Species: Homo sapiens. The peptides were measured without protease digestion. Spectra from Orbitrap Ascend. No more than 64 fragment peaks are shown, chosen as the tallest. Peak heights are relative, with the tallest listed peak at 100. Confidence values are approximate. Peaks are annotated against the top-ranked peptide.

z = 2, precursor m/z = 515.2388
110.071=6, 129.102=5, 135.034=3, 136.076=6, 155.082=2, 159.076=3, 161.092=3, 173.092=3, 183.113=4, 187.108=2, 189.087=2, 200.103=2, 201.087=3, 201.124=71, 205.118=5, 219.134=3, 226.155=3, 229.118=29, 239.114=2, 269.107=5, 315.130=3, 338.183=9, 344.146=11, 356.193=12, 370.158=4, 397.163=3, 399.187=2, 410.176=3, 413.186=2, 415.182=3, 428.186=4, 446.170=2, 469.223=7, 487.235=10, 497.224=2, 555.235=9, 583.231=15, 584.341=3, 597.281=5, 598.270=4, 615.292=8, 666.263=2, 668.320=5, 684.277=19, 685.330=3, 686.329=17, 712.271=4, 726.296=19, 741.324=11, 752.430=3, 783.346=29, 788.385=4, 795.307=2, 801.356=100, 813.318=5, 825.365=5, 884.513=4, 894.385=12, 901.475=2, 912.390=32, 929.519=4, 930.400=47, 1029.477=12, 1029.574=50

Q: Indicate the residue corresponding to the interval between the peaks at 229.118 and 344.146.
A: The step is 115.028; aspartate (D) has residue mass 115.027 and matches it.

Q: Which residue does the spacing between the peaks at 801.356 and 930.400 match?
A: A gap of 129.044 fits glutamate (E), residue mass 129.043.

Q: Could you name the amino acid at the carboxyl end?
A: The residue is valine (V).

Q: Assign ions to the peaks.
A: y(2) +TV (219.134) | y(3) +H (356.193) | y(4) +M (487.235) | y(5) +Q (615.292) | y(6) +A (686.329) | y(7) +D (801.356) | y(8) +E (930.400) | b(2) +VE (229.118) | b(3) +D (344.146) | b(4) +A (415.182) | b(8) (912.390) | y(3)-H2O (338.183) | y(4)-H2O (469.223) | y(5)-H2O (597.281) | y(5)-NH3 (598.270) | y(6)-H2O (668.320) | y(7)-H2O (783.346) | b(8)-H2O (894.385) | a(2) (201.124) | int. AQ (200.103) | int. HT (239.114) | int. MH (269.107) | int. DAQ (315.130) | int. MHT (370.158) | int. QMH (397.163) | int. DAQM (446.170) | imm(H) (110.071)

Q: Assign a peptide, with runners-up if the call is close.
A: VEDAQMHTV (prob. 0.99)

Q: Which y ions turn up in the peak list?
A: y2, y3, y4, y5, y6, y7 and y8.